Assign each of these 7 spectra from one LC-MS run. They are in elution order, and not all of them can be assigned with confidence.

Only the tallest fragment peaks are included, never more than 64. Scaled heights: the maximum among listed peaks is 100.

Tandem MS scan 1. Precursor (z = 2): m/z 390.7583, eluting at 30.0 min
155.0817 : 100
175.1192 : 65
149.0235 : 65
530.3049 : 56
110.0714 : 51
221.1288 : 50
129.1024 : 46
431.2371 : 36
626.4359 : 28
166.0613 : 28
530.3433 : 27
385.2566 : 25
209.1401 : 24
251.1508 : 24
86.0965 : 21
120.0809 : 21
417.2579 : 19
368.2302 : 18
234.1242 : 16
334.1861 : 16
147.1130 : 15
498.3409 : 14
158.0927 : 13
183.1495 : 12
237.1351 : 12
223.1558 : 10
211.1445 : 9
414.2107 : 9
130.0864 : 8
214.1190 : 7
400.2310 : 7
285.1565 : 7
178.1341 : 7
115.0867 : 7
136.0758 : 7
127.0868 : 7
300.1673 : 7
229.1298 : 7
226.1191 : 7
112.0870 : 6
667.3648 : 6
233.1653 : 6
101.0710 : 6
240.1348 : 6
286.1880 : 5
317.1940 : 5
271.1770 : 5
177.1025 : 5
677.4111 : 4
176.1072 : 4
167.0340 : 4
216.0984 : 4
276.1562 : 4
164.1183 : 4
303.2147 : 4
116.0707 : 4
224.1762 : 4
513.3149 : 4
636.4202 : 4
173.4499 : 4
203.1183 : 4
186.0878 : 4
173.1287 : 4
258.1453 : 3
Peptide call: not identified

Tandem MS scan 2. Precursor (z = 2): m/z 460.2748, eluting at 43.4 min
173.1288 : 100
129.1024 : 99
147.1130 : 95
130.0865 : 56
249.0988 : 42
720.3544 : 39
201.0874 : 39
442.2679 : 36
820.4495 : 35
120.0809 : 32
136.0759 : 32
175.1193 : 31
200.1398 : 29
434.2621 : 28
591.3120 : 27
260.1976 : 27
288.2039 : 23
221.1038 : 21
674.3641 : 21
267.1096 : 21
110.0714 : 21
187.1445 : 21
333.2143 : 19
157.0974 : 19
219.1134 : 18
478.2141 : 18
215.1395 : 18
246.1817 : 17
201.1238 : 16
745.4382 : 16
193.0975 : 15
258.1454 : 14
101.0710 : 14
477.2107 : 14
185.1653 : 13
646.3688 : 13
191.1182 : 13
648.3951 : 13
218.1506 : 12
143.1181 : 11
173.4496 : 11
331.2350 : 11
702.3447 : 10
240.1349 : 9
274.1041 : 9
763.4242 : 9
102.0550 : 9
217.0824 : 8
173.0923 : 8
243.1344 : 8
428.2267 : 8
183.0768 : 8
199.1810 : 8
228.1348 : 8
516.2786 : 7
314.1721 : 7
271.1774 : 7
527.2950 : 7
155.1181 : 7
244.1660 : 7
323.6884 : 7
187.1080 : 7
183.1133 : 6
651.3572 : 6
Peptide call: VGDRVFVK
Chance of being right: 0.65
Assignments: 120.08 = Imm-F | 129.10 = a2 | 130.09 = y1-17 | 147.11 = y1 | 157.10 = b2 | 246.18 = y2 | 428.23 = b4 | 527.30 = b5 | 646.37 = a6 | 674.36 = b6 | 745.44 = y6-18
Probably co-isolated: VGDTITSVK (2+), giving 333.21 = y3 | 434.26 = y4 | 648.40 = y6 | 763.42 = y7

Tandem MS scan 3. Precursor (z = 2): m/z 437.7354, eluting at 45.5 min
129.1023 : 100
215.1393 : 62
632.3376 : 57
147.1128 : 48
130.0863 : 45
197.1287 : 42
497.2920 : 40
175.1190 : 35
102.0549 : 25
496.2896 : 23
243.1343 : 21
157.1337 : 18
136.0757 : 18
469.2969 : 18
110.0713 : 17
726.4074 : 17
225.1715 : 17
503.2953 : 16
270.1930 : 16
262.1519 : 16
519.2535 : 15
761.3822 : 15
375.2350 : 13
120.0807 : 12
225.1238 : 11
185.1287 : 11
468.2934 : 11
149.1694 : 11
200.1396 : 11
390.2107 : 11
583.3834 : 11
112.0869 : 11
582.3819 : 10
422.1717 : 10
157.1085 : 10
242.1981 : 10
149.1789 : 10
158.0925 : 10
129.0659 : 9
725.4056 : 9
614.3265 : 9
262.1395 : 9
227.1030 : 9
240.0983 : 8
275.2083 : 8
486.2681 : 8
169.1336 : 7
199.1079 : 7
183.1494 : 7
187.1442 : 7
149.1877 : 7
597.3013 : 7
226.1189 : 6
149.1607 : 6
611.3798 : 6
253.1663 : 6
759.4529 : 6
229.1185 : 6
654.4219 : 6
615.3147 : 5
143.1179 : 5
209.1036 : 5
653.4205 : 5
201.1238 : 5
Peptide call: ELEQLSR
Chance of being right: 0.85
Chemical formula: C36H63N11O14
Bonds covered: 5 of 6
Order not shown by the fragments: E1-L2
Assignments: 102.05 = a1 | 112.09 = Imm-R-17 | 157.11 = y1-18 | 158.09 = y1-17 | 175.12 = y1 | 215.14 = a2 | 225.12 = b2-18 | 243.13 = b2 | 262.15 = y2 | 375.24 = y3 | 486.27 = y4-17 | 503.30 = y4 | 614.33 = y5-18 | 615.31 = y5-17 | 632.34 = y5

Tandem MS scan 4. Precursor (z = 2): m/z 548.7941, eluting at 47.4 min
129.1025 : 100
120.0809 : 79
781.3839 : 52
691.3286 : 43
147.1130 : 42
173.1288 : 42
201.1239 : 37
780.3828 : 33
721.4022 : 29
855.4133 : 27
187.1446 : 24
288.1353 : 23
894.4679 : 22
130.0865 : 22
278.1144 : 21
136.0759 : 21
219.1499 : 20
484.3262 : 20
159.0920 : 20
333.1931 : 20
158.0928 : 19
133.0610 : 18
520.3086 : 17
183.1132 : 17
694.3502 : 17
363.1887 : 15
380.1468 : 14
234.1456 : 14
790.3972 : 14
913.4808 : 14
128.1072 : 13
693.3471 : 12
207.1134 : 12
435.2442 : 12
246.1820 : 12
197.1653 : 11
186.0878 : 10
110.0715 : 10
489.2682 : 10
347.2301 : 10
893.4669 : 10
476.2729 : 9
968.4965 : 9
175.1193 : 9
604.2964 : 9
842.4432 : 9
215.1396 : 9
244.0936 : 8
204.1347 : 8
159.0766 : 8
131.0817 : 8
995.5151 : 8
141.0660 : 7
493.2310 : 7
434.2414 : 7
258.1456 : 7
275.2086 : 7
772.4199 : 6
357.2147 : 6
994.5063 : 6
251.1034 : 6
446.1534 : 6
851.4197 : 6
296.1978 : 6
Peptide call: KIC(+57.02)SSGAFVK
Chance of being right: 0.70
Assignments: 120.08 = Imm-F | 129.10 = y1-18 | 130.09 = y1-17 | 147.11 = y1 | 246.18 = y2 | 851.42 = b8 | 855.41 = y8 | 968.50 = y9

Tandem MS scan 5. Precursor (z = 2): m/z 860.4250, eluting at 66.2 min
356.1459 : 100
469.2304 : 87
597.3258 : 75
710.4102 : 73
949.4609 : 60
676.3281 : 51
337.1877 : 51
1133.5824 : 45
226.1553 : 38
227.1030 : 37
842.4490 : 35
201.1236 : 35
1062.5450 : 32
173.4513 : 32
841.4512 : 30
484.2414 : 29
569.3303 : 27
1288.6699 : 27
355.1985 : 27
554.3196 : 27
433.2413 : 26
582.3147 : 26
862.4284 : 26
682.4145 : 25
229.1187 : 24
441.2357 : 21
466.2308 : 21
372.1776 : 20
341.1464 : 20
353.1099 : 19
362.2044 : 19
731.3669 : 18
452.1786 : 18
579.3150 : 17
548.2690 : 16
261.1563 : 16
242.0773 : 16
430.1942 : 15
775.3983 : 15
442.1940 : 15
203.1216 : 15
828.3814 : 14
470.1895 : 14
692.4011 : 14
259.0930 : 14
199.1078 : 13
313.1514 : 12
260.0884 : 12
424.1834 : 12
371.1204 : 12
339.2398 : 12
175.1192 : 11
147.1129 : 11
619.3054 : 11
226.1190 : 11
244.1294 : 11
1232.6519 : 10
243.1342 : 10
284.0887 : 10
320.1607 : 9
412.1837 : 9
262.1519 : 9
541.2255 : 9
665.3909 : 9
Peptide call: no confident match

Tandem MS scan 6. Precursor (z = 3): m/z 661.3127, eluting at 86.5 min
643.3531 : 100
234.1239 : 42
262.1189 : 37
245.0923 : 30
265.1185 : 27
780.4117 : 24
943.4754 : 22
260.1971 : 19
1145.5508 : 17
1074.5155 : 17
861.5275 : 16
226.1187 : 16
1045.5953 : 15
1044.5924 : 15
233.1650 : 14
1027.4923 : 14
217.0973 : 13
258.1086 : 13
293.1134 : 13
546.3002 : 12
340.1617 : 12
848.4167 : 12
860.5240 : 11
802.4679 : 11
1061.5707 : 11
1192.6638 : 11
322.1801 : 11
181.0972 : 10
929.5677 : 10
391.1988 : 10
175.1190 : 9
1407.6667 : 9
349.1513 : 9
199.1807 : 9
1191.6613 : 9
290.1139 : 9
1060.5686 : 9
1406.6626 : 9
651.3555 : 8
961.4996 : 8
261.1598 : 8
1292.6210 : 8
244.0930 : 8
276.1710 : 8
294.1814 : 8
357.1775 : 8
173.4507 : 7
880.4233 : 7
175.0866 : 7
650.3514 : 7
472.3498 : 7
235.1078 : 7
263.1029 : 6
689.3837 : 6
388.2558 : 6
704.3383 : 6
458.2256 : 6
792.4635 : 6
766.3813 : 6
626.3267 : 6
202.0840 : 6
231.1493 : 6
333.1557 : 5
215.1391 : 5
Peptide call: none found
Some peaks fit a peptide that may have been co-isolated: NFSPQNFAMYHPGGSLGR (3+), giving 175.12 = y1 | 262.12 = b2 | 349.15 = b3 | 546.30 = y6 | 643.35 = y7 | 780.41 = y8 | 943.48 = y9 | 1074.52 = y10 | 1145.55 = y11 | 1292.62 = y12 | 1406.66 = y13

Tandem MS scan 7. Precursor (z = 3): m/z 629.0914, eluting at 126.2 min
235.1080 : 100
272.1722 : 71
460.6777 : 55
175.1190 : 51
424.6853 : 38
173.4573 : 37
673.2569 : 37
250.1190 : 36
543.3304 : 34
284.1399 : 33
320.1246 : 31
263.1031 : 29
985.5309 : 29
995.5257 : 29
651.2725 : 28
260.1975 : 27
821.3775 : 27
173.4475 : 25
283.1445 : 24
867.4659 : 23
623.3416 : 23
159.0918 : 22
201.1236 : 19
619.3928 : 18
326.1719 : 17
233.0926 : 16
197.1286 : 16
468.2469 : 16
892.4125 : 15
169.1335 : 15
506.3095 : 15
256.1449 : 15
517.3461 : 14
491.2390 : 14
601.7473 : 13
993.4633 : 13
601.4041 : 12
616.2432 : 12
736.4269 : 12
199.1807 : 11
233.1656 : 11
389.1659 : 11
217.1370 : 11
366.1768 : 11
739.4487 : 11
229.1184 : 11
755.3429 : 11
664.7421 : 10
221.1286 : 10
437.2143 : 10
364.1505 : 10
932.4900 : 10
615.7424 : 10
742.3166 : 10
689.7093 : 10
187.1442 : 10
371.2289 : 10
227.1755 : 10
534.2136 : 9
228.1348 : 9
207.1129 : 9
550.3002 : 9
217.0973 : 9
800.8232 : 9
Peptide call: unidentified

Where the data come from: The sample was taken from Fusobacterium nucleatum subsp. nucleatum ATCC 23726. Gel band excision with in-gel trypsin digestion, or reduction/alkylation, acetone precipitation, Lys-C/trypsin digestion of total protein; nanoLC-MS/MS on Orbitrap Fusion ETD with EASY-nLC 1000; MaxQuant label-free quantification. Sample details: strain: ATCC 23726; material: cells; genome: NZ_CP028109.1. Peptides were generated by digestion with trypsin. How were the spectra acquired? On Orbitrap Fusion, using HCD.